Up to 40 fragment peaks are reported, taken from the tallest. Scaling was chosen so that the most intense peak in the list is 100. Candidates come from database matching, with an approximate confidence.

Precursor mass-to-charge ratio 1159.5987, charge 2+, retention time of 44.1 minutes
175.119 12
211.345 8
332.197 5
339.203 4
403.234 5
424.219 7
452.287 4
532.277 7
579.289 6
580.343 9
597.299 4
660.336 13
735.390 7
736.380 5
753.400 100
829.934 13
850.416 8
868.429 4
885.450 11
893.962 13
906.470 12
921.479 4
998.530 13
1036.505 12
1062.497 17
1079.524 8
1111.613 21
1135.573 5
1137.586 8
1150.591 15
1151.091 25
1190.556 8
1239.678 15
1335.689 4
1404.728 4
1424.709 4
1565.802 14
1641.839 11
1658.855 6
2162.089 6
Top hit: ALFAEQPQLIQPGGN[Deamidated]AYTSRR (99%)
Molecular formula: C102H160N30O32
Calculated monoisotopic mass: 2317.1815 Da
Precursor mass error: +0.6 ppm
Explained intensity: 81%
Bond coverage: 11 of 20
Protein: C-phycocyanin beta subunit (cpcB, Q54714)
Location: 58-78
Residues whose order the peaks leave open: A1-F3, P7-Q8, P12-G14, A16-R20
Interpreted peaks: 175.12 is y1 | 332.20 is b3 | 339.20 is internal-PQL | 403.23 is b4 | 452.29 is internal-PQLI | 532.28 is b5 | 580.34 is internal-PQLIQ | 660.34 is b6 | 735.39 is y6-H2O | 736.38 is y6-NH3 | 753.40 is y6 | 829.93 is y15^2 | 850.42 is y7-H2O | 868.43 is y7 | 885.45 is b8 | 893.96 is y16^2 | 998.53 is b9 | 1062.50 is y10-NH3 | 1079.52 is y10 | 1111.61 is b10 | 1150.59 is prec-H2O^2 | 1151.09 is prec-NH3^2 | 1190.56 is y11-NH3 | 1239.68 is b11 | 1565.80 is b15 | 1641.84 is y15-NH3 | 1658.86 is y15

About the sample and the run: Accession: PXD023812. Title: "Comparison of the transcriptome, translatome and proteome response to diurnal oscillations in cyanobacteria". This one is from Synechocystis sp. PCC 6803 substr. GT-I. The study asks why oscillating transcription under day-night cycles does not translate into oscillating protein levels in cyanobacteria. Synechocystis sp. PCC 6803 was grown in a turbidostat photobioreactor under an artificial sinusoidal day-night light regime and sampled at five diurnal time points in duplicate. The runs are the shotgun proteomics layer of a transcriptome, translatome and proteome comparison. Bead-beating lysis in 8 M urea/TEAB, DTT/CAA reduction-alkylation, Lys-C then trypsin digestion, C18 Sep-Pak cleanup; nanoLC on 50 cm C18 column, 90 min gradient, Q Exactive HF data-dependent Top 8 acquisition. The proteins were cleaved with trypsin. Acquisition: HCD on Q Exactive HF.